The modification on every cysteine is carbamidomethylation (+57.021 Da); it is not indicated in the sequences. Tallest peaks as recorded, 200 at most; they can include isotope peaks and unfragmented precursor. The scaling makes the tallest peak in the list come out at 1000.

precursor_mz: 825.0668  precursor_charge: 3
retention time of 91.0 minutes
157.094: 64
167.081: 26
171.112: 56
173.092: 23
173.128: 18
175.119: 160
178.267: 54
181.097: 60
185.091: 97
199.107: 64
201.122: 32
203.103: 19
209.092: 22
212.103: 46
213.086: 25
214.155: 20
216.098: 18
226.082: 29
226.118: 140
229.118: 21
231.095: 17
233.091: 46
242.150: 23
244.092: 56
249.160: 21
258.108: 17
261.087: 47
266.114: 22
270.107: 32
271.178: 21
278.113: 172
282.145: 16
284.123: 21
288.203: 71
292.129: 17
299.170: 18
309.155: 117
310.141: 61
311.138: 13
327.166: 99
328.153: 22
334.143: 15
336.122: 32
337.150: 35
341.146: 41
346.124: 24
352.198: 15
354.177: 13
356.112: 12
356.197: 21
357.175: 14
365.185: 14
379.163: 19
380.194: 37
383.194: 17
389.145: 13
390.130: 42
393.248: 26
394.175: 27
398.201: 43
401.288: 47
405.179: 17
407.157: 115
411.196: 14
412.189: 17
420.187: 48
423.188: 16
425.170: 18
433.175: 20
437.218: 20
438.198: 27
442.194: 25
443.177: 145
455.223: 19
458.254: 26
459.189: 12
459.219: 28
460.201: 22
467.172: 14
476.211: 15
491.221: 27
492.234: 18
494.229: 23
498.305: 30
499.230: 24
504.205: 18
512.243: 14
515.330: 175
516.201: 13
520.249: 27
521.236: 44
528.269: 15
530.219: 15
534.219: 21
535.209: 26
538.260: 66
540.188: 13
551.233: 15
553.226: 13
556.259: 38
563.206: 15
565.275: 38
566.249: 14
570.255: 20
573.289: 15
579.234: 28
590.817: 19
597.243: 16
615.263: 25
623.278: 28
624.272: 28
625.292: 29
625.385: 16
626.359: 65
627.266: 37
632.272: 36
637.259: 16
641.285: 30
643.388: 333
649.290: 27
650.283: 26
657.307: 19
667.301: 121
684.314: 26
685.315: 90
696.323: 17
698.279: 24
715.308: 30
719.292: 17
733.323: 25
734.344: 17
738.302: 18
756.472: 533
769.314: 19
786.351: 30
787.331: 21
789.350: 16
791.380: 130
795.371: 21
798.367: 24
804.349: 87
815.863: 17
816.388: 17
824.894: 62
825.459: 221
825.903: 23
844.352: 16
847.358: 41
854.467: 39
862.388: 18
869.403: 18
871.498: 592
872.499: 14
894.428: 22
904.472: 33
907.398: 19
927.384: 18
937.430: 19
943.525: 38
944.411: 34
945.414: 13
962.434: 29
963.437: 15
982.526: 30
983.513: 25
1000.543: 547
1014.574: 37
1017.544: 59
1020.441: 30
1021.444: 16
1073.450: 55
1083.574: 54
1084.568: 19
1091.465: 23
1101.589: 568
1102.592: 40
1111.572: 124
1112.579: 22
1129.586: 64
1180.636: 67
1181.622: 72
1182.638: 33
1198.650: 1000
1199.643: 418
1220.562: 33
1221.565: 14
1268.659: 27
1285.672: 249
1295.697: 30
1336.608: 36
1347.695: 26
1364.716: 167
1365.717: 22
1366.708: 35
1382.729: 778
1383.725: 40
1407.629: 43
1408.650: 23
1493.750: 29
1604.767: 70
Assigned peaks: y1 +R = 175.12 | y2 +L = 288.20 | y3 +L = 401.29 | y4 +N = 515.33 | y5 +Q = 643.39 | y6 +I = 756.47 | y7 +D = 871.50 | y8 +E = 1000.54 | y9 +T = 1101.59 | y10 +P = 1198.65 | y11 +S = 1285.67 | y12 +P = 1382.73 | b2 +YN = 278.11 | b3 +E = 407.16 | b4 +P = 504.21 | b5 +Q = 632.27 | b7 +TA = 804.35 | b10 +GTE = 1091.47 | y2-NH3 = 271.18 | y4-NH3 = 498.31 | y5-NH3 = 626.36 | y7-NH3 = 854.47 | y8-H2O = 982.53 | y8-NH3 = 983.51 | y9-H2O = 1083.57 | y10-H2O = 1180.64 | y10-NH3 = 1181.62 | y10-H2O++ = 590.82 | y11-NH3 = 1268.66 | y12-H2O = 1364.72 | y13-H2O = 1493.75 | b2-NH3 = 261.09 | b3-H2O = 389.15 | b3-NH3 = 390.13 | b6-H2O = 715.31 | b7-NH3 = 787.33 | b8-NH3 = 844.35 | b9-H2O = 944.41 | b10-H2O = 1073.45 | a3 = 379.16 | a4 = 476.21 | internal-PS-H2O = 167.08 | internal-PT-CO = 171.11 | internal-TA = 173.09 | internal-PT-H2O = 181.10 | internal-PS = 185.09 | internal-PT = 199.11 | internal-DI-CO = 201.12 | internal-IQ-CO = 214.16 | internal-NE-CO = 216.10 | internal-NE-H2O = 226.08 | internal-PQ = 226.12 | internal-DI = 229.12 | internal-IQ = 242.15 | internal-NE = 244.09 | internal-PSP = 282.15 | internal-PQT-H2O = 309.16 | internal-TEP-H2O = 310.14 | internal-PQT = 327.17 | internal-TEP = 328.15 | internal-NEP = 341.15 | internal-TED = 346.12 | internal-DIQ = 357.18 | internal-PSPT = 383.19 | internal-PQTA = 398.20 | internal-PTED = 443.18 | internal-PQTAG = 455.22 | internal-PTEDI = 556.26 | internal-PSPTED = 627.27 | y7 M+1 = 872.50 | b9-H2O M+1 = 945.41 | y9-H2O M+1 = 1084.57 | y9 M+1 = 1102.59 | y10 M+1 = 1199.64 | y12-H2O M+1 = 1365.72 | y12-H2O M+2 = 1366.71 | y12 M+1 = 1383.73
Rank 1: YNEPQTAGTEPSPTEDIQNLLR
Posterior probability: 99%
Mods: none
Chemical formula: C105H165N29O40
Monoisotopic mass: 2472.1769 Da
Intensity explained: 70%
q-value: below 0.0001
Protein match: Uncharacterized protein (g.24524, A0A1B6FXI1)
Protein positions: 587-608
Neutral mass: 2472.179 Da

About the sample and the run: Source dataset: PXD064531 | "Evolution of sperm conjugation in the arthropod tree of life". The sample: organism: Cuerna striata; material: spermatostyles (pooled from several males); extract: SDS-PAGE gel slice, in-gel tryptic digest; fraction: gel slice 2. The proteins had been digested by trypsin. The data come from Orbitrap Fusion Lumos.